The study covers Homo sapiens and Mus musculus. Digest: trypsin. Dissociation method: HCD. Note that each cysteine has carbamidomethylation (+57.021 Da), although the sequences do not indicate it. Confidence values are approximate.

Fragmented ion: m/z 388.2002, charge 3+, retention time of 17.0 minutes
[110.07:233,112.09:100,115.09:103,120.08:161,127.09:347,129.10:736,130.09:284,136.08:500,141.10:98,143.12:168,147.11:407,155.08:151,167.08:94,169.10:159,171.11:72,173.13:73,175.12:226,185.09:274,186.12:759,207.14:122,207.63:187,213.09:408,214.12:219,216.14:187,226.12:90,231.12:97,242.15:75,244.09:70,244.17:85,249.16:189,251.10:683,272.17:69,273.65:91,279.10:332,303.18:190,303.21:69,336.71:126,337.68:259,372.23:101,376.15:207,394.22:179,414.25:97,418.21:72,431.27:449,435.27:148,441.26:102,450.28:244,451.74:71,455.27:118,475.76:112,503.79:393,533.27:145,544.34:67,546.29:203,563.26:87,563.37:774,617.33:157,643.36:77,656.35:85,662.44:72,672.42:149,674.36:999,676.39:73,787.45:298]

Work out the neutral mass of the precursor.
Result 1161.579 Da; calc: (m/z − 1.00728) × 3.

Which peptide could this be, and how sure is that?
#1 PDYLGADQRK (confidence 0.99)

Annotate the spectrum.
R-NH3 immonium = 112.09 | y1-H2O = 129.10 | y1-NH3 = 130.09 | Y immonium = 136.08 | internal-LG-CO = 143.12 | y1 = 147.11 | internal-LG = 171.11 | a2 = 185.09 | y3-NH3 2+ = 207.63 | b2 = 213.09 | y3 2+ = 216.14 | internal-LGA = 242.15 | internal-DQ = 244.09 | internal-DY-CO = 251.10 | y4 2+ = 273.65 | internal-DY = 279.10 | y2 = 303.21 | y6 2+ = 337.68 | b3 = 376.15 | y7 2+ = 394.22 | y3-NH3 = 414.25 | y3 = 431.27 | y8 2+ = 475.76 | y9 2+ = 533.27 | y4 = 546.29 | y5 = 617.33 | y6-H2O = 656.35 | y6 = 674.36 | y7 = 787.45

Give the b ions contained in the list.
b2 and b3.

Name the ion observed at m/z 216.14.
m/z 216.14 = y3 2+; the last 3 residues (QRK), charge 2+.

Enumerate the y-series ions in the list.
y1, y2, y3, y4, y5, y6, y7, y8 and y9.

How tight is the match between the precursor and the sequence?
theoretical_mz=388.1999; error=+0.8 ppm.